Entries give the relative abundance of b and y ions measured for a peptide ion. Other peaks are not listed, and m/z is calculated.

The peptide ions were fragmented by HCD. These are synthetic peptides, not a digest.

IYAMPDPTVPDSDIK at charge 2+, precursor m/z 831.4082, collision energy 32
147.113 2 y1
260.197 6 y2
277.155 63 b2
348.192 100 b3
375.224 1 y3
462.256 8 y4
479.232 2 b4
486.256 12 y9++
543.769 1 y10++
577.283 1 y5
592.296 7 y11++
657.816 4 y12++
674.336 68 y6
773.404 5 y7
874.452 3 y8
971.504 54 y9
988.481 1 b9
1086.531 5 y10
1183.584 53 y11
1314.625 4 y12
1385.662 5 y13

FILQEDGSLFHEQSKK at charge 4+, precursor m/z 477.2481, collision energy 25
147.113 24 y1
261.160 80 b2
310.174 7 y5++
374.244 28 b3
378.704 15 y6++
452.238 53 y7++
502.302 28 b4
508.780 57 y8++
549.278 23 y14+++
552.296 33 y9++
580.807 100 y10++
619.341 8 y5
638.320 93 y11++
702.841 50 y12++
903.468 9 y7

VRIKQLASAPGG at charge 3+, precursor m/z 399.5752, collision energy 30
133.061 5 y2
230.114 100 y3
256.177 15 b2
301.151 1 y4
313.211 4 b5++
369.261 12 b3
369.753 9 b6++
405.271 26 b7++
448.787 25 b8++
484.306 51 b9++
497.356 11 b4
561.343 3 b11++
572.304 3 y7
625.414 12 b5
738.498 8 b6
809.536 12 b7
896.568 5 b8
967.605 5 b9

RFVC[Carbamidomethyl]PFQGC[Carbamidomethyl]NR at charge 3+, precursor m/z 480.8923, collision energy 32
175.119 10 y1
202.126 1 b3++
225.100 4 y3++
282.142 15 b4++
289.162 5 y2
304.177 5 b2
330.668 3 b5++
391.174 3 y6++
403.245 33 b3
439.701 2 y7++
449.193 4 y3
506.214 63 y4
563.276 100 b4
634.273 58 y5
660.329 2 b5
781.341 9 y6
807.397 10 b6
878.394 8 y7
935.456 1 b7

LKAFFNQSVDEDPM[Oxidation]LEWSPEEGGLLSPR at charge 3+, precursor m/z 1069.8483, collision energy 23
175.119 4 y1
272.172 17 y2
359.204 23 y3
472.288 5 y4
527.780 31 y10++
571.296 12 y11++
607.360 4 b5
664.336 10 y12++
699.415 13 y7
819.877 10 b14++
828.457 6 y8
849.462 5 b7
876.419 6 b15++
907.443 42 y16++
940.940 35 b16++
1033.980 15 b17++
1054.553 100 y10
1077.496 25 b18++
1141.585 64 y11
1279.632 7 b11
1327.664 42 y12
1394.659 24 b12
1456.707 13 y13
1483.679 18 y26++

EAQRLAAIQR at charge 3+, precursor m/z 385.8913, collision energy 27
152.092 1 y2++
175.119 11 y1
201.087 1 b2
208.634 4 y3++
243.127 1 b4++
244.153 1 y4++
279.672 1 y5++
299.669 1 b5++
303.178 32 y2
335.188 1 b6++
414.264 19 y7++
416.262 38 y3
478.293 31 y8++
485.247 2 b4
487.299 100 y4
513.812 18 y9++
558.336 27 y5
598.331 1 b5
669.368 1 b6
671.420 3 y6
740.405 2 b7
853.489 1 b8

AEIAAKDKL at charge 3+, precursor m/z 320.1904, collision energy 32
132.102 24 y1
201.087 32 b2
252.163 3 y4++
260.197 51 y2
287.682 12 y5++
314.171 6 b3
323.200 23 y6++
375.224 63 y3
385.208 3 b4
444.263 7 y8++
503.319 58 y4
574.356 52 y5
645.393 100 y6

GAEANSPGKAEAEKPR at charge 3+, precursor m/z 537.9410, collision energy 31
129.066 49 b2
258.108 33 b3
272.172 9 y2
329.146 15 b4
400.267 10 y3
541.801 82 y10++
585.317 65 y11++
600.346 8 y5
642.339 89 y12++
677.857 100 y13++
742.379 86 y14++
800.426 12 y7

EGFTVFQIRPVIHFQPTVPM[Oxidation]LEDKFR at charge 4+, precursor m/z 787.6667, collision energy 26
175.119 22 y1
187.071 24 b2
322.187 6 y2
334.140 9 b3
404.222 6 y6++
435.187 7 b4
450.282 10 y3
526.266 100 y8++
565.309 11 y4
575.800 9 y9++
587.631 7 y14+++
588.314 8 b10++
674.850 30 y11++
694.352 25 y5
738.879 8 y12++
762.920 16 b13++
780.428 19 y19+++
807.436 20 y6
812.414 14 y13++
872.137 40 y21+++
900.483 22 b15++
905.160 17 y22+++
922.467 15 b8
938.842 27 y23+++
954.471 26 y7
1049.068 18 b18++
1051.524 41 y8
1349.688 13 b23++

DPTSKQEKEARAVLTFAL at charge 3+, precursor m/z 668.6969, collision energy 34
132.102 100 y1
203.139 58 y2
213.087 18 b2
314.135 14 b3
401.167 9 b4
451.255 2 y4
529.262 4 b5
720.876 19 b13++
777.418 28 b14++
827.942 58 b15++
901.476 30 b16++
936.994 11 b17++

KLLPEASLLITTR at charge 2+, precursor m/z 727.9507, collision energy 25
175.119 2 y1
242.186 7 b2
276.167 1 y2
355.270 54 b3
377.214 3 y3
452.323 1 b4
490.298 2 y4
550.819 18 y10++
581.366 2 b5
590.371 1 b11++
603.382 3 y5
607.361 27 y11++
652.403 3 b6
663.903 1 y12++
716.466 2 y6
739.435 1 b7
803.499 6 y7
852.519 1 b8
874.536 6 y8
965.603 1 b9
1003.578 4 y9
1078.687 2 b10
1100.631 100 y10
1179.735 1 b11
1213.715 15 y11
1326.799 7 y12

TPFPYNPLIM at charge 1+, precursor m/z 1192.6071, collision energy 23
473.279 12 y4
587.322 5 y5
606.292 6 b5
720.335 59 b6
847.438 40 y7
930.472 29 b8
994.507 23 y8
1043.556 100 b9